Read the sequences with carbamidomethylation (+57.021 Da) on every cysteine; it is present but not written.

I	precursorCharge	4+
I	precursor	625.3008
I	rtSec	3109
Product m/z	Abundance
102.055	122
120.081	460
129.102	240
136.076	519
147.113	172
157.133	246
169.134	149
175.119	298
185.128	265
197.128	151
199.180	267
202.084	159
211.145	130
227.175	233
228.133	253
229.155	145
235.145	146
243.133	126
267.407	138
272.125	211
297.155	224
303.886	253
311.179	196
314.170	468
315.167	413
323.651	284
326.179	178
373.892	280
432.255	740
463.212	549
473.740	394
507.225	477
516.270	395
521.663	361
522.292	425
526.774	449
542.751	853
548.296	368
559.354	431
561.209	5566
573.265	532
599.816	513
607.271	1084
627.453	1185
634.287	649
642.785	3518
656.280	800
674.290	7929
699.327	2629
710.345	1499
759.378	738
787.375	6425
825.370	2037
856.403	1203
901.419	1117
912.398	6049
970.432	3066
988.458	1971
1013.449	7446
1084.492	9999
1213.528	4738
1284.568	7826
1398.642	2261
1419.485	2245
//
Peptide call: ERCDLLNSIIAEATSDYDREK (99%)
Formula: C103H168N30O40S | Calculated monoisotopic mass: 2497.1755 Da | Precursor error: -0.6 ppm | Intensity explained: 85% | Backbone bonds with an ion: 15 of 20 | From protein: Uncharacterized protein (PPAR00522_LOCUS16354, A0A7S0V829) | Position in protein: 371-391
Fragment assignments: a1 = 102.055, y1-H2O = 129.102, immonium Y = 136.076, y1 = 147.113, int IA-CO = 157.133, int IA = 185.128, int LL-CO = 199.180, int LL = 227.175, int LN = 228.133, int AEA = 272.125, int LNS-H2O = 297.155, int IAE = 314.170, int LNS = 315.167, y3 = 432.255, y8^2+ = 507.225, y9^2+ = 542.751, b4 = 561.209, y10^2+ = 607.271, y11^2+ = 642.785, b5-H2O = 656.280, b5 = 674.290, y12^2+ = 699.327, y5 = 710.345, a6 = 759.378, b6 = 787.375, y6 = 825.370, y15^2+ = 856.403, b7 = 901.419, y7 = 912.398, b8-H2O = 970.432, b8 = 988.458, y8 = 1013.449, y9 = 1084.492, y10 = 1213.528, y11 = 1284.568

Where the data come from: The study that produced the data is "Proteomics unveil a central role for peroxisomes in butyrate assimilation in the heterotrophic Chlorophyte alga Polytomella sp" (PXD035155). Biological source: Polytomella sp. SAG 198.80. Recorded for this sample: strain: SAG 198.80; material: cells; medium: HBP medium with butyrate (1 gC/L); time: exponential growth phase. Proteolytic enzyme: trypsin. The spectra were recorded on Q Exactive HF.